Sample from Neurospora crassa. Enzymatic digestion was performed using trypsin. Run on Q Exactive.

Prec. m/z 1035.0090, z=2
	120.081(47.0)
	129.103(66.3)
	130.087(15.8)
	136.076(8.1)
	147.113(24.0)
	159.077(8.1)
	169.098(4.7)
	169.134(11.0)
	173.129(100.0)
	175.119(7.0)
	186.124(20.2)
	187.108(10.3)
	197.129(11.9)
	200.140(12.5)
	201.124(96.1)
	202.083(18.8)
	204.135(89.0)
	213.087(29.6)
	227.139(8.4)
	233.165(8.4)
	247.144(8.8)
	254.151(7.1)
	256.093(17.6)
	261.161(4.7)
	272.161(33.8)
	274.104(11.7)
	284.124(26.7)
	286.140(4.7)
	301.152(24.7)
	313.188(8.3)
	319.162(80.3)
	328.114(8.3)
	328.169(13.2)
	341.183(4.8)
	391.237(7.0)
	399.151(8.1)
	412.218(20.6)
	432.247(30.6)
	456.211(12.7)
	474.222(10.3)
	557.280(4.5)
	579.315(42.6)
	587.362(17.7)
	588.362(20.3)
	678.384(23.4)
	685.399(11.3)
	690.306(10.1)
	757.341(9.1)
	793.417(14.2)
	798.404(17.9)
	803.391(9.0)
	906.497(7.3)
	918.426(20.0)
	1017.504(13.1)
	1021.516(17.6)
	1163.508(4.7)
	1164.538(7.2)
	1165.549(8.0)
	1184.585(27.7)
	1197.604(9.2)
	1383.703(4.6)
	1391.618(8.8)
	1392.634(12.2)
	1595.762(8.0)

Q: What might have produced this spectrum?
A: SLASDPDAKYDIDVFIDGK [0.99]

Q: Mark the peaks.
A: immonium F at 120.08 | y1-H2O at 129.10 | y1-NH3 at 130.09 | immonium Y at 136.08 | y1 at 147.11 | internal AS at 159.08 | a2 at 173.13 | y2-H2O at 186.12 | y2-NH3 at 187.11 | internal AK at 200.14 | b2 at 201.12 | y2 at 204.14 | internal DP at 213.09 | internal FI-CO at 233.17 | internal VF at 247.14 | b3-H2O at 254.15 | internal ASD-H2O at 256.09 | internal FI at 261.16 | b3 at 272.16 | internal ASD at 274.10 | internal PDA at 284.12 | internal IDG at 286.14 | y3-H2O at 301.15 | y3 at 319.16 | internal DPD at 328.11 | b4-H2O at 341.18 | internal DPDA at 399.15 | internal PDAK at 412.22 | y4 at 432.25 | b5-H2O at 456.21 | b5 at 474.22 | y5 at 579.32 | y6 at 678.38 | internal PDAKYD at 690.31 | b8 at 757.34 | y7 at 793.42 | y14++ at 798.40 | y8 at 906.50 | y9 at 1021.52 | y10 at 1184.59

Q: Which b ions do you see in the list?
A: b2, b3, b5 and b8.

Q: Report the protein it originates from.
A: 3-isopropylmalate dehydratase (leu-2, Q7RZ87), residues 278 to 296.

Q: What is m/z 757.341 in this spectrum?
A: Peak at m/z 757.341, assigned b8: the first 8 residues (SLASDPDA), charge 1+.

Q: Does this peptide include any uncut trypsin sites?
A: Total missed: 1 (after K9).